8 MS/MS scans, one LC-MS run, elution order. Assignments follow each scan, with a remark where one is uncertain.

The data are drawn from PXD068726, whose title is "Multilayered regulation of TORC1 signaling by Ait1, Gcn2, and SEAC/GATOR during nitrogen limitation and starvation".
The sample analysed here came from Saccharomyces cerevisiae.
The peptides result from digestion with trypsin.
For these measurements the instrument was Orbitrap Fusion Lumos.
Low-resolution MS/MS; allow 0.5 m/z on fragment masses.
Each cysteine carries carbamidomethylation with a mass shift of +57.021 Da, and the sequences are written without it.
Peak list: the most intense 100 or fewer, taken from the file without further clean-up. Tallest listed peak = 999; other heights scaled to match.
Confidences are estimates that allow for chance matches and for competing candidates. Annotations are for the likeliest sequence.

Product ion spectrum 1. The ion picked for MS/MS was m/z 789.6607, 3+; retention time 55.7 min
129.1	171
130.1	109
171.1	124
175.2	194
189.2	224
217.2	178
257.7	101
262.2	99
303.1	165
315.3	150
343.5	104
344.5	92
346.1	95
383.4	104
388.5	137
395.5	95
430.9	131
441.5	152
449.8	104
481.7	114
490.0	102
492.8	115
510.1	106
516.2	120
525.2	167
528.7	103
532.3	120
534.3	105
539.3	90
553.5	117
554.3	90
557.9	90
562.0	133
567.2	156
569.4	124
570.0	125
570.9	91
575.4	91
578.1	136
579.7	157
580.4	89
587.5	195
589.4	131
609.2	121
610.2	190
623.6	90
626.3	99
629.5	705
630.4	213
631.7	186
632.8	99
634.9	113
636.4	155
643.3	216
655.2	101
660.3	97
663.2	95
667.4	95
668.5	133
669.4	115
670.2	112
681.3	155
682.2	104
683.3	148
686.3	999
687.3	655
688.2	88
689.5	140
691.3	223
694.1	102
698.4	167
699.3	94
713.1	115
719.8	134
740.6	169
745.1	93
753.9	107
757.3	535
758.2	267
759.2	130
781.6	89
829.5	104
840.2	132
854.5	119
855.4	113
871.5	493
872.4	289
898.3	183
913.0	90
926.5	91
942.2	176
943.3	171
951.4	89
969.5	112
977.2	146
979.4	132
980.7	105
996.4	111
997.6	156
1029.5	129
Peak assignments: 175.2 y1+, 303.1 y2+, 532.3 y4+, 629.5 y5+, 686.3 y6+, 757.3 y7+, 871.5 y8+, 1029.5 y10+, 587.5 y12++, 217.2 b2+, 346.1 b3+, 570.0 b5+, 840.2 b7+, 996.4 b9-H3PO4+, 630.4 y5+ M+1, 758.2 y7+ M+1, 872.4 y8+ M+1
Ranked matches:
  SEEGS[+79.9663]RNSS[+79.9663]VGSSANAGPTQQR selected as M+1 [doubtful, 25%]
  SEEGSRNS[+79.9663]S[+79.9663]VGSSANAGPTQQR selected as M+1 [doubtful, 15%]
  SEEGS[+79.9663]RNSSVGS[+79.9663]SANAGPTQQR selected as M+1 [doubtful, 15%]
  SEEGS[+79.9663]RNS[+79.9663]SVGSSANAGPTQQR selected as M+1 [doubtful, 10%]
Observed mass: 2365.960 Da (M+1 peak)

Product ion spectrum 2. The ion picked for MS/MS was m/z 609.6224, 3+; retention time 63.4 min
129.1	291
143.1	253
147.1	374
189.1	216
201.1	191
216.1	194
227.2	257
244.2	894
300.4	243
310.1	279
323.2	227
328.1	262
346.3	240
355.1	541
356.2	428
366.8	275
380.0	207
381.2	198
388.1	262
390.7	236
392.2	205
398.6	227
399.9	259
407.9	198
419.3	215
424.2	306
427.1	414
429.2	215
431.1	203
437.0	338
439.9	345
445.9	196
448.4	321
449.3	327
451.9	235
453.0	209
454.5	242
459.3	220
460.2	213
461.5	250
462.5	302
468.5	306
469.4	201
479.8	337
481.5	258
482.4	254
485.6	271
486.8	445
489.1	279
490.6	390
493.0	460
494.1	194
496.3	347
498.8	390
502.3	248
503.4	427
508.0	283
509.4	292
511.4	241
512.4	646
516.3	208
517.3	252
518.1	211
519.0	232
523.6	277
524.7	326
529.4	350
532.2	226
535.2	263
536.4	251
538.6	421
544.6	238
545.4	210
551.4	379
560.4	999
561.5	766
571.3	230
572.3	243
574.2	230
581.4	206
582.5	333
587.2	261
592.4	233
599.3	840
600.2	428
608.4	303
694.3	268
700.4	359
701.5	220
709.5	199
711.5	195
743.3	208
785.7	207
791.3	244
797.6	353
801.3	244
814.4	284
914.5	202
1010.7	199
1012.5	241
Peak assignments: 147.1 y1+, 244.2 y2+, 502.3 y4+, 599.3 y5+, 700.4 y6+, 814.4 y7+, 493.0 y9++, 498.8 y13+++, 189.1 b2+, 1012.5 b10+, 129.1 y1-H2O+, 914.5 b10-H3PO4+, 791.3 b16-H3PO4++, 600.2 y5+ M+1
Ranked matches:
  STSGRAT[+79.9663]TGLNTPEEPK selected as M+1 [leaning, 65%]
  STSGRATT[+79.9663]GLNTPEEPK selected as M+1 [doubtful, 35%]
Source protein: DUB-associated factor 1 (DUF1, Q99247); Observed mass: 1825.845 Da (M+1 peak)

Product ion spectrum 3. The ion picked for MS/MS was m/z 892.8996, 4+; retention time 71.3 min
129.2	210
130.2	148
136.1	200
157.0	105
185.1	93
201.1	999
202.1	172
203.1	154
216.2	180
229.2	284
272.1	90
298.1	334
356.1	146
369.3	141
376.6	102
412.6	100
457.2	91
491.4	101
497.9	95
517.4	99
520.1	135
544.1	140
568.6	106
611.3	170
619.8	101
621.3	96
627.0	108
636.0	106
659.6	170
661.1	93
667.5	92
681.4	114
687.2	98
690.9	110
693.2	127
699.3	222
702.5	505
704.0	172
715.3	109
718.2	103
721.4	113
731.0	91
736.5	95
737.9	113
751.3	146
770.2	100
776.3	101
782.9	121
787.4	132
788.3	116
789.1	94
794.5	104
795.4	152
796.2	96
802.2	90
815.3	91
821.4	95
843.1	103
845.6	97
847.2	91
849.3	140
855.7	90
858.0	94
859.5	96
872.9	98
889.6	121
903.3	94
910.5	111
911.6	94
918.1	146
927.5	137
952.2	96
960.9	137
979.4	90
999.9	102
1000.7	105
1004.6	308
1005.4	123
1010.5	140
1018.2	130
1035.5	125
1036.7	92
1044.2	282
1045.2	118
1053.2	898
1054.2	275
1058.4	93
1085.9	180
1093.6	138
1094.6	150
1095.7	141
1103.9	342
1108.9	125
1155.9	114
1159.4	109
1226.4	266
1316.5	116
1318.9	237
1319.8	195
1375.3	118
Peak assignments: 491.4 y4+, 1093.6 y10+, 910.5 y16++, 960.9 y17++, 1004.6 y18++, 1053.2 y19++, 702.5 y19+++, 1103.9 y20++, 229.2 b2+, 298.1 b3-H3PO4+, 201.1 a2+
Ranked matches:
  DIS[+79.9663]ANTTTSFDETPSTEDEKPKSEGAEEESKK selected as M+1 [tentative, 40%]
  DISANTTTSFDET[+79.9663]PSTEDEKPKSEGAEEESKK selected as M+1 [doubtful, 25%]
  DISANTTTS[+79.9663]FDETPSTEDEKPKSEGAEEESKK selected as M+1 [doubtful, 10%]
  DISANTT[+79.9663]TSFDETPSTEDEKPKSEGAEEESKK selected as M+1 [doubtful, 5%]
Source protein: Uncharacterized protein YPR148C (YPR148C, Q06523); Observed mass: 3567.569 Da (M+1 peak)

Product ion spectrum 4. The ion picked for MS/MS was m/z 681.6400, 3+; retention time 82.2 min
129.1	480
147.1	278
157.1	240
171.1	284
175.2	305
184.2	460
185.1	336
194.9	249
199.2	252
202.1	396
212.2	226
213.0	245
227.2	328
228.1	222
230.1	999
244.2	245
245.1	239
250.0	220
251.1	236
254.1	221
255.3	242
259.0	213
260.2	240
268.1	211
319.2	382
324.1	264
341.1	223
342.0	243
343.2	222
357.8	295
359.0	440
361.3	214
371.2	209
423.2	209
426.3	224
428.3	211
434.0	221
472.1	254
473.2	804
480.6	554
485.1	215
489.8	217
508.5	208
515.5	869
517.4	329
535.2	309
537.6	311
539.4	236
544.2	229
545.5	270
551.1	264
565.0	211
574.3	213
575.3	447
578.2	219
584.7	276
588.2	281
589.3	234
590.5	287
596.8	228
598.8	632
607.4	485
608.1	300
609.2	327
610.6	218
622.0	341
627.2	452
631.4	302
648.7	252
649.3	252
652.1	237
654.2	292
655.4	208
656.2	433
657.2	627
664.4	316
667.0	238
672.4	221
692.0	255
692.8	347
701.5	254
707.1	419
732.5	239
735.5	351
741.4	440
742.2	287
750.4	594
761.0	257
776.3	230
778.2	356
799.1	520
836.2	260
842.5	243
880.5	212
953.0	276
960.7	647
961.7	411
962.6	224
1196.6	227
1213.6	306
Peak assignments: 175.2 y1+, 473.2 y4+, 588.2 y5+, 735.5 y6+, 960.7 y8+, 656.2 y11++, 707.1 y12++, 750.4 y13++, 799.1 y14++, 842.5 y15++, 230.1 b2+, 359.0 b3+, 590.5 b11++, 654.2 b12++, 157.1 y1-H2O+, 701.5 y13-H3PO4++, 213.0 b2-NH3+, 341.1 b3-H2O+, 202.1 a2+, 648.7 p-H3PO4+++, 961.7 y8+ M+1
Ranked matches:
  NDESPSTPSS[+79.9663]PKFDQGLR selected as M+1 [fairly confident, 90%]
  NDESPSTPS[+79.9663]SPKFDQGLR selected as M+1 [doubtful, 10%]
Bond coverage: 12 of 17; Source protein: Protein SKG3 (SKG3, Q06315); Observed mass: 2041.898 Da (M+1 peak)

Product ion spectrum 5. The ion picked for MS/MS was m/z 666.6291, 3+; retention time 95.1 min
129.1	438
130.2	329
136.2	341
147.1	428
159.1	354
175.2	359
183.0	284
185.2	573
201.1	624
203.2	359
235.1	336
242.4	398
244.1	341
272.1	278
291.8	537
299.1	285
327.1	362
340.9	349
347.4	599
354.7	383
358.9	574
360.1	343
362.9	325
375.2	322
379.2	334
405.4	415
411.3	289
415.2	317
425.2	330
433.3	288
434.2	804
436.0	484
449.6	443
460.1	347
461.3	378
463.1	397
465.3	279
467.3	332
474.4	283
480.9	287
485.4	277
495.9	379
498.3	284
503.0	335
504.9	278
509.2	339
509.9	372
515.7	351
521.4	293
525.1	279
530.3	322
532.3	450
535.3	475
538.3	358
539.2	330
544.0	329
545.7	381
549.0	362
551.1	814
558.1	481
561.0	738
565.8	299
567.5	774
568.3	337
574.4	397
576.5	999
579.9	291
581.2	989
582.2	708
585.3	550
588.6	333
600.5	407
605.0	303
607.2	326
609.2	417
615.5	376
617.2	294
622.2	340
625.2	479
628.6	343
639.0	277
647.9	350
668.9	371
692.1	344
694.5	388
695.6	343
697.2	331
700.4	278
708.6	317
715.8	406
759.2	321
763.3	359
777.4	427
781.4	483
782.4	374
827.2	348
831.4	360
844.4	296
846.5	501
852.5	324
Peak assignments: 147.1 y1+, 434.2 y4+, 581.2 y5+, 694.5 y6+, 781.4 y7+, 852.5 y8+, 567.5 y10++
Ranked matches:
  SDDRESSSS[+79.9663]NASLFSSIK selected as M+1 [tentative, 45%]
  SDDRESSS[+79.9663]SNASLFSSIK selected as M+1 [doubtful, 25%]
  SDDRES[+79.9663]SSSNASLFSSIK selected as M+1 [doubtful, 10%]
  S[+79.9663]DDRESSSSNASLFSSIK selected as M+1 [doubtful, 10%]
Source protein: Protein MAM3 (MAM3, Q12296); Observed mass: 1996.865 Da (M+1 peak)

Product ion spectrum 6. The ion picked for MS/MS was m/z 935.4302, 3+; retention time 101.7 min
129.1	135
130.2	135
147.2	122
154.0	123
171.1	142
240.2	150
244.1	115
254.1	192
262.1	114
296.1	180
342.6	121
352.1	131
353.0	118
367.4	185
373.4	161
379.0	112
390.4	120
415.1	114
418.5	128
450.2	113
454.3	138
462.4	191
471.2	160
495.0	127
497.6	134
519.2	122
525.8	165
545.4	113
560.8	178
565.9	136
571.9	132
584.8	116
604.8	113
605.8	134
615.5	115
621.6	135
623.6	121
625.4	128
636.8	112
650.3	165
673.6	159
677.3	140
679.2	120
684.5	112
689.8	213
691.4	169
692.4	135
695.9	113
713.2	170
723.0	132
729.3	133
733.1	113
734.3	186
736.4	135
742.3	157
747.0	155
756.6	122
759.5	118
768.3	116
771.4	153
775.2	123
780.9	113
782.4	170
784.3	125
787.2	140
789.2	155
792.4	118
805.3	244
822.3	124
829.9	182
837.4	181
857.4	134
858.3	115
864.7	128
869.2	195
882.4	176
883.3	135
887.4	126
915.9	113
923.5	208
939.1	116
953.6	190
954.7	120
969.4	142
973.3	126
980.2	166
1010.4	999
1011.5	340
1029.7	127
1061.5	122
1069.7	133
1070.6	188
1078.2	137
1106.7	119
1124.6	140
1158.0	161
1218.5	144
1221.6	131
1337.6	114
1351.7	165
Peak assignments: 147.2 y1+, 390.4 y3+, 519.2 y4+, 691.4 y6+, 923.5 y8+, 462.4 y8++, 1010.4 y9+, 1351.7 y12+, 869.2 y17++, 171.1 b2+, 129.1 y1-H2O+, 1011.5 y9+ M+1
Ranked matches:
  LGT[+79.9663]PSEDTVSAAATANNISTMGDESRK selected as M+1 [leaning, 70%]
  LGTPSEDTVSAAAT[+79.9663]ANNISTMGDESRK selected as M+1 [doubtful, 10%]
  LGTPSEDTVS[+79.9663]AAATANNISTMGDESRK selected as M+1 [doubtful, 5%]
  LGTPS[+79.9663]EDTVSAAATANNISTMGDESRK selected as M+1 [doubtful, 5%]
Source protein: Protein PAM1 (PAM1, P37304); Observed mass: 2803.269 Da (M+1 peak)

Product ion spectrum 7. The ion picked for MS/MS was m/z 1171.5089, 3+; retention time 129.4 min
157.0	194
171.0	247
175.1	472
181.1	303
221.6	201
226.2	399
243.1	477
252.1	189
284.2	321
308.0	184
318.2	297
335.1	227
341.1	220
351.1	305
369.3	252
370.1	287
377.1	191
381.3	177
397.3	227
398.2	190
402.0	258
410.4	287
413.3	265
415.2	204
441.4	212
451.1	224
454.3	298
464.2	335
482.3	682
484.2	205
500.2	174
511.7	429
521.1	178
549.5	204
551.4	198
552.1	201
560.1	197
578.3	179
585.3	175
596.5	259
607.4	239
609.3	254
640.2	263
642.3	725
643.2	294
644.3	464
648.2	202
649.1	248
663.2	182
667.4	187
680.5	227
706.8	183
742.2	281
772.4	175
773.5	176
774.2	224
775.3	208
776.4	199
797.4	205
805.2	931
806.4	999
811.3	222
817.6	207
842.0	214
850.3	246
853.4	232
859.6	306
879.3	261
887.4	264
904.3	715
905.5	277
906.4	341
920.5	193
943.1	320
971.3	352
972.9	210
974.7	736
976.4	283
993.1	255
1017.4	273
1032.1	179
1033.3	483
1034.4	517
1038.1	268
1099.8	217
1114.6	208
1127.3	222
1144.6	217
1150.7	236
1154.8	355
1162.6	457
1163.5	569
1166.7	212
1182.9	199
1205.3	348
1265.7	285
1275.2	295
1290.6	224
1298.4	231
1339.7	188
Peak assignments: 175.1 y1+, 335.1 y2+, 482.3 y3+, 642.3 y4+, 805.2 y5+, 904.3 y6+, 1033.3 y7+, 1162.6 y8+, 1290.6 y9+, 464.2 y3-H2O+, 887.4 y6-NH3+, 413.3 b4-H2O+, 500.2 b5-H3PO4+, 1166.7 b22-H2O++, 643.2 y4+ M+1, 905.5 y6+ M+1
Ranked matches:
  ESITS[+79.9663]PTIGINQGDVTEGNNNQEEVYCFCR selected as M+1 [tentative, 55%]
  ES[+79.9663]ITSPTIGINQGDVTEGNNNQEEVYCFCR selected as M+1 [doubtful, 15%]
  ESIT[+79.9663]SPTIGINQGDVTEGNNNQEEVYCFCR selected as M+1 [doubtful, 10%]
  ESITSPT[+79.9663]IGINQGDVTEGNNNQEEVYCFCR selected as M+1 [doubtful, 5%]
Source protein: Protein YNG1 (YNG1, Q08465); Observed mass: 3511.505 Da (M+1 peak)

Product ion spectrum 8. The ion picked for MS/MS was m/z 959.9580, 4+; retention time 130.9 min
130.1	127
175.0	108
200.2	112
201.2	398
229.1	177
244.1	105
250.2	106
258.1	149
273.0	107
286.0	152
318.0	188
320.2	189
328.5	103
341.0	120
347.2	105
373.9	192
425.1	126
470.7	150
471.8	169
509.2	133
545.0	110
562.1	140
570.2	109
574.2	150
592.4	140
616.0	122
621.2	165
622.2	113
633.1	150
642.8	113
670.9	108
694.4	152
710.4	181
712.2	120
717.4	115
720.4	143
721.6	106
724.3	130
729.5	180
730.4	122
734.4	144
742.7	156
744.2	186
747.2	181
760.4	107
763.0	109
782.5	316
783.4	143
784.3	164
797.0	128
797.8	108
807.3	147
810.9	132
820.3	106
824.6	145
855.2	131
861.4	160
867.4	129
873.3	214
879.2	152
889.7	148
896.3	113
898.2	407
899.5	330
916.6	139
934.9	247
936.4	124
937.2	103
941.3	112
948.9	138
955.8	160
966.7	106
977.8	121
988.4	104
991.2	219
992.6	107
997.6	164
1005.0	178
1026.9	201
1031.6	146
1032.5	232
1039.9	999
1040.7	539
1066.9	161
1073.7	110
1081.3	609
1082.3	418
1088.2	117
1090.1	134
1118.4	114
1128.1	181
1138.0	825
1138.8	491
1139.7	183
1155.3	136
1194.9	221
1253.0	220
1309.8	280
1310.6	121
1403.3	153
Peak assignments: 175.0 y1+, 861.4 y7+, 898.2 y15++, 991.2 y17++, 1039.9 y18++, 1090.1 y19++, 229.1 b2+, 1081.3 y19-H2O++, 621.2 b5-H2O+, 201.2 a2+
Ranked matches:
  VEQS[+79.9663]DTFQWDDILTPADNQHRPSLTNQFLSPR selected as M+1 [tentative, 45%]
  VEQSDTFQWDDILT[+79.9663]PADNQHRPSLTNQFLSPR selected as M+1 [doubtful, 20%]
  VEQSDT[+79.9663]FQWDDILTPADNQHRPSLTNQFLSPR selected as M+1 [doubtful, 5%]
Observed mass: 3835.803 Da (M+1 peak)